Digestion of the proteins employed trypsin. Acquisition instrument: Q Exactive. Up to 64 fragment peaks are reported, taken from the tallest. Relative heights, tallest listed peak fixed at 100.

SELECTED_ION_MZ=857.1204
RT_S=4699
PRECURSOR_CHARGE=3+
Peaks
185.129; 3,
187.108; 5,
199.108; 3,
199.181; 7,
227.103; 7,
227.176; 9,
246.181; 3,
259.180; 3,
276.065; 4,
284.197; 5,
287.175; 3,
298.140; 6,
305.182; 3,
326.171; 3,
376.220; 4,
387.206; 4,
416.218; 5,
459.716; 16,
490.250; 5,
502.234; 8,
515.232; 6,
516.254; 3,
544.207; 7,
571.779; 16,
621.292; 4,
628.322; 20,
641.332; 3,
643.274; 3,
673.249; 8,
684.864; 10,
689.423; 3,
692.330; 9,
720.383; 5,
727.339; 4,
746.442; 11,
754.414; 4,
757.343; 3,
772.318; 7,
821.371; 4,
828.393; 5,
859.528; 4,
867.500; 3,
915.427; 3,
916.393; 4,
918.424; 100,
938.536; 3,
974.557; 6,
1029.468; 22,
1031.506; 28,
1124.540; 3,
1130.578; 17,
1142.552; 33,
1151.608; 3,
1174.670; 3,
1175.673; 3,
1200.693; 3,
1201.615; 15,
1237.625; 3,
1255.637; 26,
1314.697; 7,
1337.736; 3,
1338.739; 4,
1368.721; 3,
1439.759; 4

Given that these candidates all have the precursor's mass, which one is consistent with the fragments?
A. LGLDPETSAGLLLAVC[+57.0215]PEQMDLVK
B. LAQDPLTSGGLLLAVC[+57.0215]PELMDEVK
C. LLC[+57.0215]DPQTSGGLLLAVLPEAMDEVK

Option C.

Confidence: probable
Peak labels: {"185.129": "int. LA", "199.108": "int. PE-CO", "199.181": "a2", "227.103": "int. PE", "227.176": "b2", "246.181": "y2", "276.065": "int. C[+57.0215]D", "284.197": "int. GLL", "298.140": "int. PEA", "387.206": "b3", "459.716": "y8²⁺", "490.250": "y4", "502.234": "b4", "516.254": "y9²⁺", "544.207": "int. PEAMD", "621.292": "y5", "673.249": "int. PEAMDE", "692.330": "y6", "727.339": "b6", "821.371": "y7", "828.393": "b7", "915.427": "b8", "918.424": "y8", "1029.468": "b10", "1031.506": "y9", "1124.540": "b11-H2O", "1130.578": "y10", "1142.552": "b11", "1201.615": "y11", "1237.625": "b12-H2O", "1255.637": "b12", "1314.697": "y12", "1368.721": "b13", "1439.759": "b14"}